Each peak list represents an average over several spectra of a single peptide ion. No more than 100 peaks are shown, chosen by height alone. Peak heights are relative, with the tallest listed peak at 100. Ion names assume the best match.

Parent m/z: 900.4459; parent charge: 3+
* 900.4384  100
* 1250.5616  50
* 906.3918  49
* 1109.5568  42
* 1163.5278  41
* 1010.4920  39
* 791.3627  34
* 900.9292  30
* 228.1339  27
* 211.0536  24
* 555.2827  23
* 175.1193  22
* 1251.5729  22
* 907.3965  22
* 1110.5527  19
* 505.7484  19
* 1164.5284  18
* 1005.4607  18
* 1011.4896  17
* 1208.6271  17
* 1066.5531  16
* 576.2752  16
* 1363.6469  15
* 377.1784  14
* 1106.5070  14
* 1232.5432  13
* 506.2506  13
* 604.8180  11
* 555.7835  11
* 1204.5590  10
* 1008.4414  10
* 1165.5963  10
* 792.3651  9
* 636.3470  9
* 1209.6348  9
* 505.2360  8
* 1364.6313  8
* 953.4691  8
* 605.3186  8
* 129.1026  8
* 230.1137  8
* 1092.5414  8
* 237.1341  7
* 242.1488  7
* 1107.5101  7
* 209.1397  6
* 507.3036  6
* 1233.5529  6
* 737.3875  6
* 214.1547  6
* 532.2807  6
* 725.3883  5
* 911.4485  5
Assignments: y1 (175.12), a2 (209.14), QL-CO internal (214.15), VQ internal (228.13), b2 (237.13), QL internal (242.15), y3 (377.18), y4 (505.24), b9++ (505.75), b9++ isotope (506.25), b4 (507.30), b10++ (555.28), b10++ isotope (555.78), y5 (576.28), b11++ (604.82), b11++ isotope (605.32), b5 (636.35), b13++ (725.39), b6 (737.39), y7 (791.36), y7 isotope (792.37), p+++ (900.44), y8 (906.39), y8 isotope (907.40), b8 (953.47), y9 (1005.46), b9 (1010.49), b9 isotope (1011.49), b10-NH3 (1092.54), y10 (1106.51), y10 isotope (1107.51), b10 (1109.56), b10 isotope (1110.55), y11 (1163.53), y11 isotope (1164.53), b11 (1208.63), b11 isotope (1209.63), y12-H2O (1232.54), y12-H2O isotope (1233.55), y12 (1250.56), y12 isotope (1251.57), y13 (1363.65), y13 isotope (1364.63)
Sequences that fit: {"HVK[Carbamyl]VETTDGVVQLSGTVDSQAQSDR": "confident"}
Modified residues: carbamylation on K3
Molecular formula: C110H183N35O44
Theoretical neutral mass: 2698.3158 Da
Matched intensity: 87%
Cleavages seen: 19 of 24
Source protein: Osmotically-inducible protein Y (osmY, P0AFH8)
Location: 156-180
Protein's organism: Escherichia coli
Order not fixed by the main ion series: H1-V2, K3-V4, T7-D8, S19-Q20, S23-D24

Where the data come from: The sample was prepared from Escherichia coli. Fragmentation: HCD.